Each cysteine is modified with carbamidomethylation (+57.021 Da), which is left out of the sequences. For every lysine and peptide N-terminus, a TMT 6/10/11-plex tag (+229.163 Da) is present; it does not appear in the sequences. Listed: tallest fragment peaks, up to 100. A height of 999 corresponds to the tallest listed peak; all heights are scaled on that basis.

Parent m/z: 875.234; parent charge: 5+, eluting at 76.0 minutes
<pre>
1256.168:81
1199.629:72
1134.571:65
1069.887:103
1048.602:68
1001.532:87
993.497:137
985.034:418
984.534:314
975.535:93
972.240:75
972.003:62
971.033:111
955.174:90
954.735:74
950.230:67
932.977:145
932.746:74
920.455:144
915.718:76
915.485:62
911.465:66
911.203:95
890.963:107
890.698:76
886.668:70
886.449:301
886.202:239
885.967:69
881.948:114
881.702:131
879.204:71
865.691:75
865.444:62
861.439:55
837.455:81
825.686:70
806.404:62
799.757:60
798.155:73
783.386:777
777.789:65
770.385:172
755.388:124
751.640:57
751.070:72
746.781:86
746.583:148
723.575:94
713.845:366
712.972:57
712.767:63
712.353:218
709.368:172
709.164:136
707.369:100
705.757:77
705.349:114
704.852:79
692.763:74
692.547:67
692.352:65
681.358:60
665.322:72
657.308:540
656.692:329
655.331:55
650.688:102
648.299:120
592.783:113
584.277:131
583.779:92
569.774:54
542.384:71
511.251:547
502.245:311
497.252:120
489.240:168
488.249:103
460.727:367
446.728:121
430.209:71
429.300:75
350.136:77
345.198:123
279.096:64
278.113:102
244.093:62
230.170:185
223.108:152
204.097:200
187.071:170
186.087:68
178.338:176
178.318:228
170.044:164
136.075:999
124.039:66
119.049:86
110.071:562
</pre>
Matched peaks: y2 (204.097); b1 (345.198); b3 (655.331); b4 (712.353); b5 (783.386); b6 (920.455); b6++ (460.727); b7++ (511.251); b8++ (592.783); b9++ (657.308); b10++ (713.845); b11++ (770.385); b13++ (984.534); b13+++ (656.692); b17+++ (799.757); b18+++ (837.455); y2-H2O (186.087); y2-NH3 (187.071); y3-NH3 (350.136); b7-H2O++ (502.245); b8-H2O++ (583.779); b9-H2O++ (648.299); b13-H2O++ (975.535); a5 (755.388); int(YN) (278.113); int(AK) (429.300); int(PGQF) (430.209); int(LAK) (542.384); imm. H (110.071); imm. Y (136.075); whole tag (230.170); b8-H2O++ M+1 (584.277); b13++ M+1 (985.034)
Potential peptides:
- DYFGAHTYELLAKPGQFIHTNWTGHGGTVSSSSYNA: 0.90
Formula: C193[13C]8H289N49[15N]2O59
Calculated monoisotopic mass: 4371.1391 Da
Measured neutral mass: 4371.134 Da
Order not shown by the fragments: Y2-F3, A12-K13, P14-F17, H19-Y34, N35-A36

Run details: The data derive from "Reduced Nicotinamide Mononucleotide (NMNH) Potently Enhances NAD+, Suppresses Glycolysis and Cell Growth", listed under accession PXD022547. This one is from Homo sapiens. Proteins extracted in 8 M urea, reduced, alkylated, trypsin digested 14 h, TMT sixplex labelled, pooled, desalted, HPLC fractionated; nano-LC-MS/MS on Orbitrap Fusion Lumos in data-dependent acquisition. Conditions of this sample: material: cultured cells. Proteolytic enzyme: trypsin. Precursors were fragmented using HCD; instrument: Orbitrap Fusion Lumos.